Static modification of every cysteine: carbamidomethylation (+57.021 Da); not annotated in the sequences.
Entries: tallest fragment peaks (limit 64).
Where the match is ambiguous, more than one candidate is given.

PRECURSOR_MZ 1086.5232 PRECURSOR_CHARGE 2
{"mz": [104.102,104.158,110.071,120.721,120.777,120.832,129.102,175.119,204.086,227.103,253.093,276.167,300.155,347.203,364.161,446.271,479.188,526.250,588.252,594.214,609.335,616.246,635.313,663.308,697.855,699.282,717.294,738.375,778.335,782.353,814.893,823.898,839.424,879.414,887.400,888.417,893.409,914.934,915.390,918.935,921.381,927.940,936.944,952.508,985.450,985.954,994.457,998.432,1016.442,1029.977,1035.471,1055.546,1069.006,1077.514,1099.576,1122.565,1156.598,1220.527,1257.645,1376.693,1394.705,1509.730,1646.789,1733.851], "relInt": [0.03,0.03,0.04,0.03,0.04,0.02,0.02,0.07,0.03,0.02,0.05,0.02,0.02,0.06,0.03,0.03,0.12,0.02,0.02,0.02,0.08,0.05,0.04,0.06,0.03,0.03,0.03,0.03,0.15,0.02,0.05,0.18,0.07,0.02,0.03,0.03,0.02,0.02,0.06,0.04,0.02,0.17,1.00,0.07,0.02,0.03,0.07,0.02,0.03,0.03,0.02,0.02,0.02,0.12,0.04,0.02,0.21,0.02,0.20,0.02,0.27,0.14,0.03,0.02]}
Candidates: {"IADPEHDHTGFLTEYVATR": 0.99}
Monoisotopic mass: 2171.0283 Da; Bonds covered: 18 of 18; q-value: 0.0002; Protein match: Mitogen-activated protein kinase 3 (MAPK3, P27361); Location: 190-208; Protein's organism: Homo sapiens
What each peak is: 110.071 (immonium H), 175.119 (y(1)+), 227.103 (int. PE), 253.093 (int. HD), 276.167 (y(2)+), 300.155 (b(3)+), 347.203 (y(3)+), 364.161 (int. PEH), 446.271 (y(4)+), 479.188 (int. DPEH), 526.250 (b(5)+), 609.335 (y(5)+), 616.246 (int. PEHDH), 635.313 (a(6)+), 663.308 (b(6)+), 697.855 (y(12)++), 717.294 (int. PEHDHT), 738.375 (y(6)+), 778.335 (b(7)+), 782.353 (b(14)++), 814.893 (y(14)-H2O++), 823.898 (y(14)++), 839.424 (y(7)+), 879.414 (y(15)-H2O++), 887.400 (a(8)+), 888.417 (y(15)++), 915.390 (b(8)+), 927.940 (y(16)-H2O++), 936.944 (y(16)++), 952.508 (y(8)+), 985.450 (y(17)-H2O++), 985.954 (y(17)-NH3++), 994.457 (y(17)++), 998.432 (b(9)-H2O+), 1016.442 (b(9)+), 1029.977 (y(18)++), 1077.514 (precursor-H2O++), 1099.576 (y(9)+), 1156.598 (y(10)+), 1220.527 (b(11)+), 1257.645 (y(11)+), 1376.693 (y(12)-H2O+), 1394.705 (y(12)+), 1509.730 (y(13)+), 1646.789 (y(14)+)

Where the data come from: The sample was taken from Homo sapiens. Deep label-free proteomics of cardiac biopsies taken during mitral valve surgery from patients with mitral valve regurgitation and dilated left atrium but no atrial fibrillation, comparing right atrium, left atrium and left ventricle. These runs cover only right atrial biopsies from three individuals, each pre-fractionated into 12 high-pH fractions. Recorded for this sample: material: right atrium biopsy; clinical group: mitral valve regurgitation; fraction: 1. The proteins had been digested by trypsin. The mass spectrometer used was Q Exactive, with HCD as the fragmentation method.